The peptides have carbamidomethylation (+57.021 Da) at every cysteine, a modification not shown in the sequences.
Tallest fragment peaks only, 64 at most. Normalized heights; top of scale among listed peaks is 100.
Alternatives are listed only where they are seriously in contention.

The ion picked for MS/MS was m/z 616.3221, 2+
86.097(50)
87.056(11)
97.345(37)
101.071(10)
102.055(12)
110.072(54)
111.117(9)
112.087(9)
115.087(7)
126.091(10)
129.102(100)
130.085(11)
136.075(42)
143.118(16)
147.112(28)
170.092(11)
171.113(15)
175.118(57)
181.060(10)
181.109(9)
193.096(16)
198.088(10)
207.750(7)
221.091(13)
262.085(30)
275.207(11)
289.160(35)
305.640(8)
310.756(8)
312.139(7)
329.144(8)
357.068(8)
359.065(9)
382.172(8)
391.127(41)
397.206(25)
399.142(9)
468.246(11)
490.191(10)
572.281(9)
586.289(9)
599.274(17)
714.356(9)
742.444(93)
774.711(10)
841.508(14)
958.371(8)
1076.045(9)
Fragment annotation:
147.112 → y1+
275.207 → y2+
742.444 → y7+
841.508 → y8+
262.085 → b2+
391.127 → b3+
490.191 → b4+
129.102 → y1-H2O+
130.085 → y1-NH3+
198.088 → b2-CH4SO+
87.056 → a1+
397.206 → internal PVEA
468.246 → internal PVEAA
102.055 → imm(E)
Candidates: {"NM(ox)EVPVEAAKK": "secure"}
Mods: oxidation on M2
Theoretical neutral mass: 1230.6278 Da
Mass error: +1.5 ppm
Explained intensity: 42%
Bond coverage: 5 of 10
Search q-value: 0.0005
Neutral mass: 1230.630 Da

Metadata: Sample source (organism): Moorella thermoacetica ATCC 39073. Cleavage enzyme: trypsin. Recorded with HCD fragmentation (instrument: Exactive Plus).